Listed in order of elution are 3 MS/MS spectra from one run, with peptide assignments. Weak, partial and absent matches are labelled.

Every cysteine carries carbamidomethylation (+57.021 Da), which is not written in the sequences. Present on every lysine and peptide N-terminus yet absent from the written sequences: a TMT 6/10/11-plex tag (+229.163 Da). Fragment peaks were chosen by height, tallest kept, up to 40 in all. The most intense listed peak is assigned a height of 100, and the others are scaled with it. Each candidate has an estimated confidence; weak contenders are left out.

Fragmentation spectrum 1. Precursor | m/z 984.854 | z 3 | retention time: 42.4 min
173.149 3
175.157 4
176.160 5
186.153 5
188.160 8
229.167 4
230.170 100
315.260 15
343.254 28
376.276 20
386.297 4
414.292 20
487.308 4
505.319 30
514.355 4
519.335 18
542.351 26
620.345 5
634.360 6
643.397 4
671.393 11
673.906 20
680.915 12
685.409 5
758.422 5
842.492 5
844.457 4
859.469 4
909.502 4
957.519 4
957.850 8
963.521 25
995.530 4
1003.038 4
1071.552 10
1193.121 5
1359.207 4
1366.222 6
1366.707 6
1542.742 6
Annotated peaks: none made
Peptide: unassigned

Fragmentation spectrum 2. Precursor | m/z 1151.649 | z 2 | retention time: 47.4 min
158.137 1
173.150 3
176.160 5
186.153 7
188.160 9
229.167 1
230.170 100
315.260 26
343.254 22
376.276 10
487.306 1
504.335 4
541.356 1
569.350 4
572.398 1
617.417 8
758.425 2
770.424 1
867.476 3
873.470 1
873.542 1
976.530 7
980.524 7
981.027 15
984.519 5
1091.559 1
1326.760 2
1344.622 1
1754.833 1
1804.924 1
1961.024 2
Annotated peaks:
| m/z | ion |
|---|---|
| 376.276 | y1+ +K |
| 504.335 | y2+ +Q |
| 617.417 | y3+ +I |
| 976.530 | y6+ +FD(-h2o)D |
| 1091.559 | y7+ +D |
| 867.476 | y11++ |
| 980.524 | y13++ +PE |
| 343.254 | b1+ +I |
| 569.350 | b3+ +PE |
| 1326.760 | b8+ |
| 487.306 | y2-NH3+ |
| 315.260 | a1+ |
| 541.356 | a3+ |
| 770.424 | internal PEGEK |
| 230.170 | whole tag |
| 981.027 | y13++ M+1 |
Peptide: IPEGEKVDFD(-h2o)DIQK [0.45] / IPEGEKVDFDD(-h2o)IQK [0.45]
The site of the modification is ambiguous.
Source protein: Troponin T, fast skeletal muscle (Tnnt3, Q9QZ47); Species: Mus musculus

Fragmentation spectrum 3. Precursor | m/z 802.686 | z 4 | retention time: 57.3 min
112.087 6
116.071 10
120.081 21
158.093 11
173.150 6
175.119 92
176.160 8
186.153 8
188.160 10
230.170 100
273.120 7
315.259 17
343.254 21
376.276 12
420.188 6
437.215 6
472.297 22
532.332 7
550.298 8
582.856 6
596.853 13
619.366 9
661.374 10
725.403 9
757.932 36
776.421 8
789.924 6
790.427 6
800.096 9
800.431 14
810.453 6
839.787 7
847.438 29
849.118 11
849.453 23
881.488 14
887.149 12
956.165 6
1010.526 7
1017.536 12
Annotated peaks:
| m/z | ion |
|---|---|
| 175.119 | y1+ +R |
| 437.215 | y3+ +FD |
| 550.298 | y4+ +L |
| 810.453 | y6+ +FL |
| 881.488 | y7+ +A |
| 1010.526 | y8+ +E |
| 757.932 | y10++ +FK |
| 343.254 | b1+ +I |
| 472.297 | b2+ +E |
| 619.366 | b3+ +F |
| 532.332 | b5++ +SK |
| 596.853 | b6++ +E |
| 661.374 | b7++ +Q(deam) |
| 725.403 | b8++ +Q |
| 789.924 | b9++ +E |
| 847.438 | b10++ +D |
| 776.421 | b13+++ +FKE |
| 800.096 | b14+++ +A |
| 849.118 | b15+++ +F |
| 158.093 | y1-NH3+ |
| 273.120 | y2-NH3+ |
| 420.188 | y3-NH3+ |
| 315.259 | a1+ |
| 112.087 | R-NH3 immonium |
| 120.081 | F immonium |
| 230.170 | whole tag |
| 790.427 | b9++ M+1 |
| 800.431 | b14+++ M+1 |
| 849.453 | b15+++ M+1 |
Peptide: IEFSKEQ(deam)QEDFKEAFLLFDR [0.85] / IEFSKEQQ(deam)EDFKEAFLLFDR [0.10]
The site of the modification is ambiguous.
Modifications: deamidation on Q7; Calculated monoisotopic mass: 3206.7108 Da; Intensity explained: 85%; Bond coverage: 16 of 19; Source protein: Myosin light chain 1/3, skeletal muscle isoform (Myl1, P05977); Species: Mus musculus

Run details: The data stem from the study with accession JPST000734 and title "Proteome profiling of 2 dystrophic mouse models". The sample is from Mus musculus. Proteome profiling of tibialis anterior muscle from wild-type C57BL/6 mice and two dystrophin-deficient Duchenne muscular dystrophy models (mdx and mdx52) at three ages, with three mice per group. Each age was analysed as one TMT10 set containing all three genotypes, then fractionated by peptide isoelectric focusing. Sample details: strain: C57BL/6 background; material: tibialis anterior muscle; health: mixed: healthy and Duchenne muscular dystrophy models; time: 80 weeks of age; multiplexed genotypes: wild type, mdx, mdx52 (3 mice each); fraction: IEF fraction 35. The protein sample was treated with trypsin for digestion. Fragmentation by HCD; spectra measured on Q Exactive.